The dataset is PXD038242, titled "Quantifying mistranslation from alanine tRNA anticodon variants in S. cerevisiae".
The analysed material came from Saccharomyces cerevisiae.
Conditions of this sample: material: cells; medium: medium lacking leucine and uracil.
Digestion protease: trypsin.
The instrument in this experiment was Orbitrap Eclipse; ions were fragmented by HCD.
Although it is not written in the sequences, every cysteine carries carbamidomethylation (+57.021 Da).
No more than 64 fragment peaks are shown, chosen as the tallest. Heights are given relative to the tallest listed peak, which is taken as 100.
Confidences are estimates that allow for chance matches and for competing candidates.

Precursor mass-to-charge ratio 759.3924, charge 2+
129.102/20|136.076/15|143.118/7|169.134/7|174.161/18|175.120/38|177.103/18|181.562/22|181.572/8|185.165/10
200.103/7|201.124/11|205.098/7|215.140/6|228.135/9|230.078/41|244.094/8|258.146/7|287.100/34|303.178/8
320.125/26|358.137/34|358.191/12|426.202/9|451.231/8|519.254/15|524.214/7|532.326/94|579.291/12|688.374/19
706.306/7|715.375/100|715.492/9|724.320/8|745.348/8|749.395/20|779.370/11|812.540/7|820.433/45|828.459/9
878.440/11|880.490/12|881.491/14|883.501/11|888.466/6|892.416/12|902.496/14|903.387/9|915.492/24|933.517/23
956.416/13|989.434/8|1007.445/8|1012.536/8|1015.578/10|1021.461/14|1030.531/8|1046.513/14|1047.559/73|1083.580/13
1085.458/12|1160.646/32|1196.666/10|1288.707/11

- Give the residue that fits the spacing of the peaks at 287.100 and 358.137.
  Gap of 71.037 observed, consistent with residue mass 71.037 for alanine (A).

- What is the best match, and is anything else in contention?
  #1 NDGAINLAK(+42.01)QFER	firm, 99%

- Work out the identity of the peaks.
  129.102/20 n/a|136.076/15 n/a|143.118/7 immonium K(ac)|169.134/7 n/a|174.161/18 n/a|175.120/38 y1|177.103/18 n/a|181.562/22 n/a|181.572/8 n/a|185.165/10 n/a
200.103/7 n/a|201.124/11 n/a|205.098/7 n/a|215.140/6 n/a|228.135/9 n/a|230.078/41 b2|244.094/8 internal DGA|258.146/7 n/a|287.100/34 b3|303.178/8 n/a
320.125/26 n/a|358.137/34 b4|358.191/12 n/a|426.202/9 n/a|451.231/8 y3|519.254/15 n/a|524.214/7 n/a|532.326/94 n/a|579.291/12 y4|688.374/19 n/a
706.306/7 n/a|715.375/100 n/a|715.492/9 n/a|724.320/8 n/a|745.348/8 n/a|749.395/20 y5|779.370/11 n/a|812.540/7 n/a|820.433/45 y6|828.459/9 n/a
878.440/11 n/a|880.490/12 n/a|881.491/14 n/a|883.501/11 n/a|888.466/6 n/a|892.416/12 n/a|902.496/14 n/a|903.387/9 n/a|915.492/24 n/a|933.517/23 y7
956.416/13 n/a|989.434/8 n/a|1007.445/8 n/a|1012.536/8 n/a|1015.578/10 n/a|1021.461/14 n/a|1030.531/8 y8-NH3|1046.513/14 n/a|1047.559/73 y8|1083.580/13 n/a
1085.458/12 n/a|1160.646/32 y9|1196.666/10 n/a|1288.707/11 y11

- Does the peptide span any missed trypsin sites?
  No.

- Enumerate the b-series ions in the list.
  b2, b3 and b4.

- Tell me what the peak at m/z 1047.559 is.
  Identity of m/z 1047.559: y8 - the last 8 residues (NLAKQFER), charge 1+.